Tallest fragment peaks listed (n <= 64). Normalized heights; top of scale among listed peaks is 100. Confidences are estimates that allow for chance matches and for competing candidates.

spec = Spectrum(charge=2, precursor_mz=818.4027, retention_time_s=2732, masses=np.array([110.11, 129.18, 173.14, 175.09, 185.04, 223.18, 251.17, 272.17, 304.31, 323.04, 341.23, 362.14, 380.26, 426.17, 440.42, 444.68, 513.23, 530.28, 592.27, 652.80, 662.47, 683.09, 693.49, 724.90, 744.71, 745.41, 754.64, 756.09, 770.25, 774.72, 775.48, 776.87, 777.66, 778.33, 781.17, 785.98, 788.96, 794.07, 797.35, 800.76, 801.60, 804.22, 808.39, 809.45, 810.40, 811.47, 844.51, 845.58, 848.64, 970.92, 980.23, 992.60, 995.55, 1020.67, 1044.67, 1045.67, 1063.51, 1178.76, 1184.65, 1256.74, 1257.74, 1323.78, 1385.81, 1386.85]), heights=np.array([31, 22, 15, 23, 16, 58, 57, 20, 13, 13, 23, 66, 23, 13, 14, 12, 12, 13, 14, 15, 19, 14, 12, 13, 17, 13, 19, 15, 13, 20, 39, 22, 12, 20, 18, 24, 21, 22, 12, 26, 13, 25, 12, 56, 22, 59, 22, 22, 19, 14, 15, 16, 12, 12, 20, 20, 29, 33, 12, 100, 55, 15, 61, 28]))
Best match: HLEPDSINISPEER
Match confidence: almost certain
Modifications: none; Theoretical neutral mass: 1634.7900 Da; Precursor mass error: +0.5 ppm; Matched intensity: 41%; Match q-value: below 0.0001; Protein: Myosin-B/C (O00936); Organism: Toxoplasma gondii; Observed mass: 1634.791 Da
Fragment matches: 175.09 -> y1, 223.18 -> a2, 251.17 -> b2, 304.31 -> y2, 362.14 -> b3-H2O, 380.26 -> b3, 513.23 -> y4-NH3, 530.28 -> y4, 592.27 -> b5, 693.49 -> y12++, 809.45 -> parent-H2O++, 844.51 -> y7, 1044.67 -> y9, 1256.74 -> y11, 1257.74 -> y11 isotope, 1385.81 -> y12, 1386.85 -> y12 isotope

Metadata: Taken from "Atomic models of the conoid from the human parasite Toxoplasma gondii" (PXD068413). The sample was sourced from Toxoplasma gondii. Digested with trypsin. MS used: Orbitrap Eclipse. Fragment m/z values are accurate only to about 0.5.